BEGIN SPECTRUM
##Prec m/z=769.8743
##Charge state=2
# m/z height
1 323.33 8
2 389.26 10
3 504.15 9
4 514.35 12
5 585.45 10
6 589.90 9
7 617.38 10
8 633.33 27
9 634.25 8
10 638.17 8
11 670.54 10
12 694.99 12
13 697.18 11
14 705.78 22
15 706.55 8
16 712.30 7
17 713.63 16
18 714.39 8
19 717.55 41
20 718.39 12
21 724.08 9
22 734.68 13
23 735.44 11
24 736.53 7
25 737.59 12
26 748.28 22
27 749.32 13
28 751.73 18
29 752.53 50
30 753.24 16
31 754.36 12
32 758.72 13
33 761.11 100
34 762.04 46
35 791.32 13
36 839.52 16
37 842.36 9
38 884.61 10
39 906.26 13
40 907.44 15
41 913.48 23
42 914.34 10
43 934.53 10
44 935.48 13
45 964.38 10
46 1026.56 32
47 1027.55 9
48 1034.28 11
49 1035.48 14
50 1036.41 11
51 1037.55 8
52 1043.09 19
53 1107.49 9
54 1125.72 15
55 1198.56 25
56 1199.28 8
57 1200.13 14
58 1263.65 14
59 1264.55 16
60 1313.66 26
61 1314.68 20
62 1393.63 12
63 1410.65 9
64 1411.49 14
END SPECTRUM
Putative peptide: KPDYTADDMILEK (secure, 99%)
Mods: none
Molecular formula: C67H107N15O24S
Precursor error: +0.4 ppm
Share of listed intensity explained: 37%
Bond coverage: 9 of 12
Source protein: NAD-dependent epimerase/dehydratase domain-containing protein (KP509_11G048000, A0A8T2TU57)
Taxon: Ceratopteris richardii
Order not shown by the fragments: A6-D7, M9-I10, E12-K13
Assigned peaks:
389.26 → y3
504.15 → b4
633.33 → y5
634.25 → y5 iso1
705.78 → y12(2+)
748.28 → y6
749.32 → y6 iso1
761.11 → prec-H2O(2+)
791.32 → b7
906.26 → b8
934.53 → y8
1035.48 → y9
1036.41 → y9 iso1
1198.56 → y10
1263.65 → b11
1313.66 → y11
1314.68 → y11 iso1
1393.63 → y12-NH3
1410.65 → y12

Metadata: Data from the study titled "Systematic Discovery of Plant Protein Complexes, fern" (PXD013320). The sample was taken from Ceratopteris richardii. Experimental condition: run type: fraction series; material: frond extract; extract: native extract, size exclusion chromatography. The protein sample was treated with trypsin for digestion. The instrument used was Orbitrap Fusion. MS2 resolution: low (0.5 m/z tolerance).